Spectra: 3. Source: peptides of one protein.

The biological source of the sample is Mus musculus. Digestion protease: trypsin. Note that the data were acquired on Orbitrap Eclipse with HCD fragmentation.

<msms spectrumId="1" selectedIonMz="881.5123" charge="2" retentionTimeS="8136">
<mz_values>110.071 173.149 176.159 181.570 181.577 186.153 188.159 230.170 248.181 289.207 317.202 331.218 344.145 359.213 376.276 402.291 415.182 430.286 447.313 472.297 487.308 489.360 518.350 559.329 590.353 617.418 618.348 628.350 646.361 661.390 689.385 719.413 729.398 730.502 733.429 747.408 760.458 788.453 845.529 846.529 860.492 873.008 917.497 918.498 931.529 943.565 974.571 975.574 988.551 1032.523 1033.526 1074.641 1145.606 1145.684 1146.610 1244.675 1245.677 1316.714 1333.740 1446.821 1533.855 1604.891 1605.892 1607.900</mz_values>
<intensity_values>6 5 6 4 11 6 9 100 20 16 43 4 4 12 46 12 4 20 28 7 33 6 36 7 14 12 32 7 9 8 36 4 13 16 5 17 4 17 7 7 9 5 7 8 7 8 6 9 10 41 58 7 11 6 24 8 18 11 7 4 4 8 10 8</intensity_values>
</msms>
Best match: [TMT6plex]-SLGMAVEDLVAAK[TMT6plex] [99%]
Peak assignments: 376.276 [y1+], 447.313 [y2+], 518.350 [y3+], 617.418 [y4+], 730.502 [y5+], 845.529 [y6+], 974.571 [y7+], 317.202 [b1+], 430.286 [b2+], 487.308 [b3+], 618.348 [b4+], 689.385 [b5+], 788.453 [b6+], 917.497 [b7+], 1032.523 [b8+], 1145.606 [b9+], 1244.675 [b10+], 289.207 [a1+], 402.291 [a2+], 590.353 [a4+], 661.390 [a5+], 760.458 [a6+], 344.145 [VED internal], 415.182 [AVED internal], 230.170 [intact tag], 846.529 [y6+ isotope], 918.498 [b7+ isotope]

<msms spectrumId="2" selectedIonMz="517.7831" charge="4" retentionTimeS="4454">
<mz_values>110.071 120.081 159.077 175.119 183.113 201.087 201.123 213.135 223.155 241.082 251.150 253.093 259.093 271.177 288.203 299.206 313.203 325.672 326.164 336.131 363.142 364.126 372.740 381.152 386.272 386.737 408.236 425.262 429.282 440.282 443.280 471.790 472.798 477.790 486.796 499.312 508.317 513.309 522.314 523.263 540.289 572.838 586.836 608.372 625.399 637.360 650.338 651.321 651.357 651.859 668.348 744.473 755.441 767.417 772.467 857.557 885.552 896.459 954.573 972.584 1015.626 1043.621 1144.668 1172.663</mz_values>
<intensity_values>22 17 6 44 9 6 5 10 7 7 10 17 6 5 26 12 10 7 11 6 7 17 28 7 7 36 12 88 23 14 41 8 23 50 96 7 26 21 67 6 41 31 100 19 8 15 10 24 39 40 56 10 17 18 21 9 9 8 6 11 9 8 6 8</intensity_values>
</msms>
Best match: [TMT6plex]-RAPAFLSAEEVQDHLR [99%]
Peak assignments: 175.119 [y1+], 288.203 [y2+], 425.262 [y3+], 213.135 [y3++], 540.289 [y4+], 668.348 [y5+], 767.417 [y6+], 896.459 [y7+], 386.272 [b1+], 625.399 [b4+], 313.203 [b4++], 772.467 [b5+], 386.737 [b5++], 885.552 [b6+], 443.280 [b6++], 972.584 [b7+], 486.796 [b7++], 1043.621 [b8+], 522.314 [b8++], 1172.663 [b9+], 586.836 [b9++], 651.357 [b10++], 271.177 [y2-NH3+], 408.236 [y3-NH3+], 523.263 [y4-NH3+], 650.338 [y5-H2O+], 651.321 [y5-NH3+], 325.672 [y5-H2O++], 326.164 [y5-NH3++], 440.282 [b2-NH3+], 608.372 [b4-NH3+], 755.441 [b5-NH3+], 954.573 [b7-H2O+], 477.790 [b7-H2O++], 513.309 [b8-H2O++], 744.473 [a5+], 857.557 [a6+], 1015.626 [a8+], 1144.668 [a9+], 159.077 [SA internal], 183.113 [LS-H2O internal], 201.087 [AE internal], 201.123 [LS internal], 223.155 [HL-CO internal], 241.082 [EE-H2O internal], 251.150 [HL internal], 253.093 [DH internal], 259.093 [EE internal], 381.152 [QDH internal], 110.071 [immonium H], 120.081 [immonium F], 651.859 [b10++ isotope]

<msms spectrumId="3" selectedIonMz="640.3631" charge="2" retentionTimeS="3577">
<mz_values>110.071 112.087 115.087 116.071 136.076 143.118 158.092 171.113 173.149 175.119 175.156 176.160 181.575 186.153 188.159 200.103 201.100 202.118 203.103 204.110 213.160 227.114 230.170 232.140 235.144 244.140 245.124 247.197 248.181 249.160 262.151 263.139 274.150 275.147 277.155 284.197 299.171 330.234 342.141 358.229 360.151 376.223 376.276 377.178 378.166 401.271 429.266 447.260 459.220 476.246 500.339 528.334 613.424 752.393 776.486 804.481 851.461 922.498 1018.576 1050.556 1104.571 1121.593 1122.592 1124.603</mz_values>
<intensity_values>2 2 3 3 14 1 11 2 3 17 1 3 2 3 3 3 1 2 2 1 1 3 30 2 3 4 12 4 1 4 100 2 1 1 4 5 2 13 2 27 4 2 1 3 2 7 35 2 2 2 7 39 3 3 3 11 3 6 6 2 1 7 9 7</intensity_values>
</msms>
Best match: [TMT6plex]-QAVLYVDSR [99%]
Peak assignments: 175.119 [y1+], 262.151 [y2+], 377.178 [y3+], 476.246 [y4+], 752.393 [y6+], 851.461 [y7+], 922.498 [y8+], 358.229 [b1+], 429.266 [b2+], 528.334 [b3+], 804.481 [b5+], 1018.576 [b7+], 158.092 [y1-NH3+], 244.140 [y2-H2O+], 245.124 [y2-NH3+], 360.151 [y3-NH3+], 459.220 [y4-NH3+], 330.234 [a1+], 401.271 [a2+], 500.339 [a3+], 776.486 [a5+], 143.118 [AV-CO internal], 171.113 [AV internal], 213.160 [VL internal], 235.144 [YV-CO internal], 249.160 [LY-CO internal], 263.139 [YV internal], 277.155 [LY internal], 284.197 [AVL internal], 376.223 [VLY internal], 378.166 [YVD internal], 447.260 [AVLY internal], 112.087 [immonium R-NH3], 136.076 [immonium Y], 230.170 [intact tag]

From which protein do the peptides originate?
Ketimine reductase mu-crystallin (Crym, O54983).

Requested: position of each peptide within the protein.
RAPAFLSAEEVQDHLR (3-18), QAVLYVDSR (242-250), SLGMAVEDLVAAK (291-303).

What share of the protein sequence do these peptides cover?
The coverage comes to 38 of 313 residues, or 12%.